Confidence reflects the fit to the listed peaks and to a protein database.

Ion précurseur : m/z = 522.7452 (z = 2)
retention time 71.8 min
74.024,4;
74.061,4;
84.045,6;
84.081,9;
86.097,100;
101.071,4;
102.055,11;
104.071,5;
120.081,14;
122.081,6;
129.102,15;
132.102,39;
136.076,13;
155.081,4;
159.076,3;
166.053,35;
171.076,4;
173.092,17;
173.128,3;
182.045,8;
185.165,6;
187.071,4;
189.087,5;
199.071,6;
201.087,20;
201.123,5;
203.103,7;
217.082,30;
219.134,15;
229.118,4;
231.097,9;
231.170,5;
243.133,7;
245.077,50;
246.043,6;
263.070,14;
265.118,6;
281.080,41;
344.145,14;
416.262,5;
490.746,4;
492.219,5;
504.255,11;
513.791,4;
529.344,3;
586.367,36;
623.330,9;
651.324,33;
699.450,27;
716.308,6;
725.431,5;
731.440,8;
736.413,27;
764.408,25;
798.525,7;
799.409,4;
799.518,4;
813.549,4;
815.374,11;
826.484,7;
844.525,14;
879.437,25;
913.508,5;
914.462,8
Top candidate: REFAFIDM(+15.99)
Probability: 99%
Chemical formula: C47H69N11O14S; Monoisotopic mass: 1043.4746 Da; Precursor mass error: +1.2 ppm; Explained intensity: 45%; Bond coverage: 4 of 7; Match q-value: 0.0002; From protein: Gasdermin-E (GSDME, O60443); Protein's organism: Homo sapiens; Measured neutral mass: 1043.476 Da; Stretches of unproven order: R1-A4
Marked peaks: imm. L/I = 86.097 | y2 = 281.080 | y1 = 166.053 | b5 = 651.324 | y2-CH4SO = 217.082 | a6 = 736.413 | b6 = 764.408 | b7 = 879.437 | y2-H2O = 263.070 | imm. F = 120.081 | imm. E = 102.055 | b4 = 504.255 | a5 = 623.330 | imm. E-H2O = 84.045 | precursor-CH4SO 2+ = 490.746

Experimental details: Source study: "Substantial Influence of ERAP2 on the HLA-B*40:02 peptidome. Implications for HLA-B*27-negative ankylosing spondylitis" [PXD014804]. Species sampled: Homo sapiens. Sample conditions: strain: HMy2.C1R transfected with HLA-B*40:02; material: B lymphoblastoid cells; extract: HLA class I-bound peptides (W6/32 immunoaffinity, acid elution). The peptides under study were measured in the absence of a protease digestion step. Measured on Q Exactive (HCD).